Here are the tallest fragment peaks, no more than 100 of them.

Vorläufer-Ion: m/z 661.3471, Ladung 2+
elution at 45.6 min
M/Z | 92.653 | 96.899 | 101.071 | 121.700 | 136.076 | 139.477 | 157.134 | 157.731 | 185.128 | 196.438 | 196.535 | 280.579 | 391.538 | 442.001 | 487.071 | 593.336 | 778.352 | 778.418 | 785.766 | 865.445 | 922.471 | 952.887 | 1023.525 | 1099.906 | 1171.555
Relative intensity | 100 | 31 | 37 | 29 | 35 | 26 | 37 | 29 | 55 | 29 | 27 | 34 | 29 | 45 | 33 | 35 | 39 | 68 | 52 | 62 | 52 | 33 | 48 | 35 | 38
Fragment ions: y(5) at 593.336, y(7) +GQ at 778.418, y(8) +S at 865.445, y(9) +G at 922.471, y(10) +T at 1023.525, b(2) +LA at 185.128, a(2) at 157.134, imm. Q at 101.071
Peptide: LANTGSGQSFLAR 0.99
Formula: C56H92N18O19
Theoretical neutral mass: 1320.6786 Da
Backbone bonds with an ion: 6 of 12
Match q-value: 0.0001
Species: Sparus aurata
Neutral mass: 1320.680 Da
Residues the ladder does not order: L1-A2, G7-Q8, S9-R13

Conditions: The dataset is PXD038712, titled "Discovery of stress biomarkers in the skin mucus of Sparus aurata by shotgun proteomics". The sample was prepared from Sparus aurata. Gilthead seabream were exposed to mild and more intense levels of different stressors (overcrowding, repeated net-handling, hypoxia) in triplicate tanks, with four fish per tank sampled. Skin mucus proteomes were profiled by shotgun proteomics to find minimally invasive stress biomarkers and stress-related pathway changes. The enzyme used for digestion was trypsin. Mass spectrometer: Q Exactive.